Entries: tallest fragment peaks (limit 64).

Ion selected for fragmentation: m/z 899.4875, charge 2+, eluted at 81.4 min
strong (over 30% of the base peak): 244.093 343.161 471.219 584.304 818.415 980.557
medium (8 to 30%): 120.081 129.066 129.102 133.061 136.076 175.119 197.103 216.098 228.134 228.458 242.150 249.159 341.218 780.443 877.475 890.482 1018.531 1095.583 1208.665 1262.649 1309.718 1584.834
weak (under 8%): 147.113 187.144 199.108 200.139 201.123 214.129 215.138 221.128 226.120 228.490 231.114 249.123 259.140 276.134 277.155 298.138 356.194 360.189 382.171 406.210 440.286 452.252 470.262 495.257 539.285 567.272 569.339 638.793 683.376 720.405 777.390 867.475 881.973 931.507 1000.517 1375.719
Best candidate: GRFQTIDLSPFLFTR - 0.99
PTMs: none; Calculated monoisotopic mass: 1796.9574 Da; Share of listed intensity explained: 34%; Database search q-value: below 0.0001; Observed mass: 1796.960 Da; Order taken from the database: G1-R2, F3-Q4, F13-T14
Peak labels:
- 120.081: Imm-F
- 175.119: y1
- 197.103: b2-NH3
- 214.129: b2
- 259.140: y2-NH3
- 406.210: y3-NH3
- 539.285: y9-H2O^2+
- 683.376: y5
- 780.443: y6
- 818.415: b7
- 867.475: y7
- 890.482: prec-H2O^2+
- 931.507: b8
- 980.557: y8
- 1000.517: b9-H2O
- 1018.531: b9
- 1095.583: y9
- 1208.665: y10
- 1262.649: b11
- 1309.718: y11
- 1375.719: b12
- 1584.834: y13

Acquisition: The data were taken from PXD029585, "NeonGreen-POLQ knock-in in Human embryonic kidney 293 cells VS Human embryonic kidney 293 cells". The sample was sourced from Homo sapiens. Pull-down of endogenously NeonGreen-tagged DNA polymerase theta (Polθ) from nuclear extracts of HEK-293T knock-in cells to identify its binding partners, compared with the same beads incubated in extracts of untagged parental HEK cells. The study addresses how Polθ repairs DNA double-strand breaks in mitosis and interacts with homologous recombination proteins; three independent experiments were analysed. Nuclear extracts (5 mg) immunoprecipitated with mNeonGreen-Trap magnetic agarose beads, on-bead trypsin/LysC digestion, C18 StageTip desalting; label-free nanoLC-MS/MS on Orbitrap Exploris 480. Recorded for this sample: strain: HEK-293T; material: nuclear extract; extract: mNeonGreen-Trap immunoprecipitation. The digesting enzyme was trypsin. Setup: Orbitrap Exploris 480, HCD.